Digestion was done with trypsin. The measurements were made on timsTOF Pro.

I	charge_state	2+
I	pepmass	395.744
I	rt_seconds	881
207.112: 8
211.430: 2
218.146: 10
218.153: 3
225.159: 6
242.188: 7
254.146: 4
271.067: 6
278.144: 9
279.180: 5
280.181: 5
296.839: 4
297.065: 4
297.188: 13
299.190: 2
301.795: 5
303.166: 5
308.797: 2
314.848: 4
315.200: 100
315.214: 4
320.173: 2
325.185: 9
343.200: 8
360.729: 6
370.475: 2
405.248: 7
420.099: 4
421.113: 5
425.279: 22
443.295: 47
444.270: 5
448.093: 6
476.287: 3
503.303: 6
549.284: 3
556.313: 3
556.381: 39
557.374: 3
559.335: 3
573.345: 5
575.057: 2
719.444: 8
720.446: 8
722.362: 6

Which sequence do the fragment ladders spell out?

Precursor: m/z 395.744; charge: 2+; neutral mass: 789.473 Da.

y ladder as read from the C-terminus, with water plus a proton (19.018) as the base:
y2 218.153: +199.135 = possibly A + K (order not shown)
y3 315.200: +97.047 = P
y4 443.295: +128.095 = K
y5 556.381: +113.086 = L/I
y6 719.444: +163.063 = Y
Final y -> MH+: 71.04 = A

For the b series, read from the N-terminus and start from a proton (1.007):
b ion 476.287: +475.280 = an unassigned stretch
b ion 573.345: +97.058 = P
Last b -> MH+ - H2O (whole peptide): 199.13 = possibly A + K (order not shown)

Result: AYLKP(199.135 Da), incomplete where a mass is shown. I and L are not distinguished.

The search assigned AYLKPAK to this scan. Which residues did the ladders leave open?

199.135 Da is AK, whose residues add up to 199.132.
The peptide's calculated mass is 789.475 Da.

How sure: very high
Ion assignments:
y(2) 218.153
y(3) 315.200
y(4) 443.295
y(5) 556.381
y(6) 719.444
b(4) 476.287
b(5) 573.345
b(5)-NH3 556.313
a(2) 207.112
int. LK 242.188
int. YLK 405.248